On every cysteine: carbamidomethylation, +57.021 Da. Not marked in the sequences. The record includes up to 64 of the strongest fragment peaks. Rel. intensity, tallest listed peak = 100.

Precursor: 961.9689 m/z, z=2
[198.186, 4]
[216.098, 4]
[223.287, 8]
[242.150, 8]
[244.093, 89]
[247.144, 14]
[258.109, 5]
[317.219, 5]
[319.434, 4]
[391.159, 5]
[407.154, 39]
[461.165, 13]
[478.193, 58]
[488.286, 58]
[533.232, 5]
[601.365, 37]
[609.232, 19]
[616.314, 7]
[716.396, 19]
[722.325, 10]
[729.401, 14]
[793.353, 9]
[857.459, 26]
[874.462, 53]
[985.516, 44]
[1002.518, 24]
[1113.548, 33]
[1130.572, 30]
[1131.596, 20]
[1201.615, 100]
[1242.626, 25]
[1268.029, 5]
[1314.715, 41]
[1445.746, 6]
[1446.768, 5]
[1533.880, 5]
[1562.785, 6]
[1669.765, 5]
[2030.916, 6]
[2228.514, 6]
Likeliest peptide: DQYAMLAQQSADIGNAVK 0.99
PTMs: none
Chemical formula: C81H131N23O29S
Calculated monoisotopic mass: 1921.9204 Da
Precursor mass error: +1.5 ppm
Protein match: Archaeal coiled-coil protein (NVIE_005430, A0A060HNF6)
Position in protein: 156-173
Measured neutral mass: 1921.923 Da
Residues whose order the peaks leave open: D1-Q2, S10-A11, G14-N15, A16-K18
Assignments:
216.098	a2
244.093	b2
317.219	y3
407.154	b3
461.165	b4-NH3
478.193	b4
488.286	y5
601.365	y6
609.232	b5
716.396	y7
722.325	b6
793.353	b7
874.462	y9
1002.518	y10
1113.548	y11-NH3
1130.572	y11
1201.615	y12
1314.715	y13
1445.746	y14

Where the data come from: Sample from Nitrososphaera viennensis EN76. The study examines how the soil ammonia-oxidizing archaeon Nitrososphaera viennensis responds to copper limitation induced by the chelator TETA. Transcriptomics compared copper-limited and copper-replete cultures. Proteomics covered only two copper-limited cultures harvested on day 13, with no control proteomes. Recorded for this sample: strain: EN76; material: cells; treatment: copper limitation (TETA chelator); time: 13 days; extract: TRIzol protein extract. Enzyme used for proteolysis: trypsin. The peptides were measured on Q Exactive Plus. Fragment peaks have been charge-reduced to 1+ wherever their charge could be determined.